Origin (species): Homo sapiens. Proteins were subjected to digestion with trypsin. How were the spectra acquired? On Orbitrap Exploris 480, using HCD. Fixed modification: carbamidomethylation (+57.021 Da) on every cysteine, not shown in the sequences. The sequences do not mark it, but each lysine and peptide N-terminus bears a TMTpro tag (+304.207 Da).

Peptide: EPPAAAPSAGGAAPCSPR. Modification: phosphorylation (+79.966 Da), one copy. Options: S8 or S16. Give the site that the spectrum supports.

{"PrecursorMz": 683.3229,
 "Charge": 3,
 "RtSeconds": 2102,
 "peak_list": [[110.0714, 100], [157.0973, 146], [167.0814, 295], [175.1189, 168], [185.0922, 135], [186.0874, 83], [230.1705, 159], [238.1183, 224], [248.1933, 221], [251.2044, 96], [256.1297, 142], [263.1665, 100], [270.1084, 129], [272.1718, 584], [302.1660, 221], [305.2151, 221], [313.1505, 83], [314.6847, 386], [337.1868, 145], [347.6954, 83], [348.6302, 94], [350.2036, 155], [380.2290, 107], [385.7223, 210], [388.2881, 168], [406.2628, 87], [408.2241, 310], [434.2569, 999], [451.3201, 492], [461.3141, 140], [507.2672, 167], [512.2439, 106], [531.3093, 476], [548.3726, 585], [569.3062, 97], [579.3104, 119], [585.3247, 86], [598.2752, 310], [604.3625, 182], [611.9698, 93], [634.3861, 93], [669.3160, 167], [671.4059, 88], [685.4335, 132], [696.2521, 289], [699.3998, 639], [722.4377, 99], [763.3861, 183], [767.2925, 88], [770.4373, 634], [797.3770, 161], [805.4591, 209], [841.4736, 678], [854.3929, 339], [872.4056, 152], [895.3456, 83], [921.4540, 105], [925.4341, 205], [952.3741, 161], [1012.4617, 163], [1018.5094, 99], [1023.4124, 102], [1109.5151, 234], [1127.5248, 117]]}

site: S16 | peptide: EPPAAAPSAGGAAPCS[+79.9663]PR. Modification at S16 explains y5 at 696.2521, y9 at 952.3741 and y10 at 1023.4124; modification at S8 does not.

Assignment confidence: 99%
Peak labels: 175.1189 -> y1, 272.1718 -> y2, 696.2521 -> y5, 348.6302 -> y5++, 767.2925 -> y6, 895.3456 -> y8, 952.3741 -> y9, 1023.4124 -> y10, 434.2569 -> b1, 531.3093 -> b2, 699.3998 -> b4, 770.4373 -> b5, 841.4736 -> b6, 598.2752 -> y5-H3PO4, 669.3160 -> y6-H3PO4, 797.3770 -> y8-H3PO4, 854.3929 -> y9-H3PO4, 925.4341 -> y10-H3PO4, 1012.4617 -> y11-H3PO4, 1109.5151 -> y12-H3PO4, 406.2628 -> a1, 671.4059 -> a4, 157.0973 -> internal PS-CO, 167.0814 -> internal PS-H2O, 185.0922 -> internal PS, 186.0874 -> internal AGG, 238.1183 -> internal APS-H2O, 256.1297 -> internal APS, 313.1505 -> internal PSAG, 337.1868 -> internal PPAA, 408.2241 -> internal PPAAA, 305.2151 -> cleaved tag